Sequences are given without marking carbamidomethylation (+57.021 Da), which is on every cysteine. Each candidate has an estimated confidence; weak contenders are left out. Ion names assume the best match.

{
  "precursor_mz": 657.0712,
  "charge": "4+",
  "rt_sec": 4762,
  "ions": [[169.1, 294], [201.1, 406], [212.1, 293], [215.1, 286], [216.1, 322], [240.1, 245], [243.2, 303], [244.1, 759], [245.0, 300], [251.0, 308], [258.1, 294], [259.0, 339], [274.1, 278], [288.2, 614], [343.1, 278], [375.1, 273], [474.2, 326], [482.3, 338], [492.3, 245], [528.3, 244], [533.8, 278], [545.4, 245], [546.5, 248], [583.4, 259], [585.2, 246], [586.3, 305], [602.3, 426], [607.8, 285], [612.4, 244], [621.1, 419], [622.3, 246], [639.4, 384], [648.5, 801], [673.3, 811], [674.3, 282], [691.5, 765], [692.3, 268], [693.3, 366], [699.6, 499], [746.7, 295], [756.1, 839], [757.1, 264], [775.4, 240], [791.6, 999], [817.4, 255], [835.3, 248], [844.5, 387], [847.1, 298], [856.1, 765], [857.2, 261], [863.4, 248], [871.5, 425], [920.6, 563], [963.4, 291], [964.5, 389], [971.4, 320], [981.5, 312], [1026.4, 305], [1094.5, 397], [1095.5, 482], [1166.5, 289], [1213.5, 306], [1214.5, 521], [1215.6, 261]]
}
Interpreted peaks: {"288.2": "y2 +LR", "586.3": "y5 +GKI", "844.5": "y7 +EE", "981.5": "y8 +H", "612.4": "y10^2+ +LE", "691.5": "y12^2+ +AS", "756.1": "y13^2+ +E", "791.6": "y14^2+ +A", "528.3": "y14^3+", "856.1": "y15^2+ +E", "920.6": "y16^2+ +E", "602.3": "b5", "673.3": "b6 +A", "847.1": "y15-H2O^2+", "585.2": "b5-NH3", "375.1": "a3", "674.3": "b6 isotope"}
Peptide: CELQAALEEAEASLEHEEGKILR
Est. probability: 0.45
Competing matches: CEIQAALEEAEASLEHEEGKILR (prob. 0.45)
Precursor neutral mass: 2624.256 Da

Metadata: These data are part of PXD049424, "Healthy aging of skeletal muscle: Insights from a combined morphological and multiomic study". organism=Homo sapiens. Label-free proteomic profiling of healthy human skeletal muscle biopsies from two groups, to describe molecular differences in muscle under physiological conditions. The proteomes of the two groups were compared as part of a combined morphological, transcriptomic and proteomic study. Sample conditions: material: skeletal muscle biopsy; clinical group: healthy (no neuromuscular disorder); extract: whole tissue protein lysate, tryptic digest. Enzymatic digestion was performed using trypsin. Instrument: Orbitrap Fusion Lumos; fragmentation: HCD. Expect fragment mass errors of up to 0.5 m/z.